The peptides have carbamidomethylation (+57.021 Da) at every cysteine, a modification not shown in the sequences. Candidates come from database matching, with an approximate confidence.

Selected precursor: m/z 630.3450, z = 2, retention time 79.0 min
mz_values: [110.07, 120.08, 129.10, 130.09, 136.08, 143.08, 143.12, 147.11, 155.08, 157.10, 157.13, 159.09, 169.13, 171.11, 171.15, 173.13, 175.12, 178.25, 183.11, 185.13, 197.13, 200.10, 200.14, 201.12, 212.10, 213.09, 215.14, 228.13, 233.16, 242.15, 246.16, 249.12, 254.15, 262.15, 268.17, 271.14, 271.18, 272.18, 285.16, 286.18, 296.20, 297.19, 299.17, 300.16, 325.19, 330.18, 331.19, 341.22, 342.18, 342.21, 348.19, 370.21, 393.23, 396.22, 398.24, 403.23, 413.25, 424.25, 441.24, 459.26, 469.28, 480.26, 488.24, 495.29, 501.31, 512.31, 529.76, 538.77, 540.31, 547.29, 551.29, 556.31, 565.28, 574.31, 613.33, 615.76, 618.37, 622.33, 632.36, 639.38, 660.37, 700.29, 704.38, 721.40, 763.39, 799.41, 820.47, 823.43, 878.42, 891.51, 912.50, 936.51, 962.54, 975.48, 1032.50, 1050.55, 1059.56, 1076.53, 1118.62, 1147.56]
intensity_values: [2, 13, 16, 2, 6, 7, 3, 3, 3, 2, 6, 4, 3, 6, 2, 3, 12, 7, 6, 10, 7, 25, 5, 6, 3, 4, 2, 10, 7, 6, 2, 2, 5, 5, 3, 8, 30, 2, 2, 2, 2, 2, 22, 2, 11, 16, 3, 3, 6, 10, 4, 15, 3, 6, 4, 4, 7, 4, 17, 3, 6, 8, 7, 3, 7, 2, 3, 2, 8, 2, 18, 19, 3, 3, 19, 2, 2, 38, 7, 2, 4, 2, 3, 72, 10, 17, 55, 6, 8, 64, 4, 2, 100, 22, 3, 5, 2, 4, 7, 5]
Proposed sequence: VTFIWGPPGTGK, 90%
Monoisotopic mass: 1258.6710 Da
Matched intensity: 16%
Protein's organism: Moorella thermoacetica
Precursor neutral mass: 1258.675 Da
Order taken from the database: V1-T2, P8-G11
Interpreted peaks:
| m/z | ion |
|---|---|
| 120.08 | immonium F |
| 129.10 | y1-H2O |
| 130.09 | y1-NH3 |
| 147.11 | y1 |
| 159.09 | immonium W |
| 173.13 | a2 |
| 183.11 | b2-H2O |
| 201.12 | b2 |
| 330.18 | b3-H2O |
| 348.19 | b3 |
| 441.24 | y5-H2O |
| 459.26 | y5 |
| 556.31 | y6 |
| 613.33 | y7 |
| 704.38 | b6 |
| 799.41 | y8 |
| 912.50 | y9 |
| 1059.56 | y10 |
Likely co-fragmented peptide: AAGVAAVVAASFAR (2+, m/z 630.86): b2 143.08, y1 175.12, b3 200.10, y2 246.16, b4 299.17, b5 370.21, y3 393.23, y4 480.26, b7 540.31, y5 551.29, y6 622.33, b8 639.38, y7 721.40, y8 820.47, y9 891.51, y10 962.54

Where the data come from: The sample analysed here came from Moorella thermoacetica ATCC 39073. Recorded for this sample: strain: ATCC 39073. The enzyme used for digestion was trypsin. Setup: Orbitrap Fusion Lumos, HCD.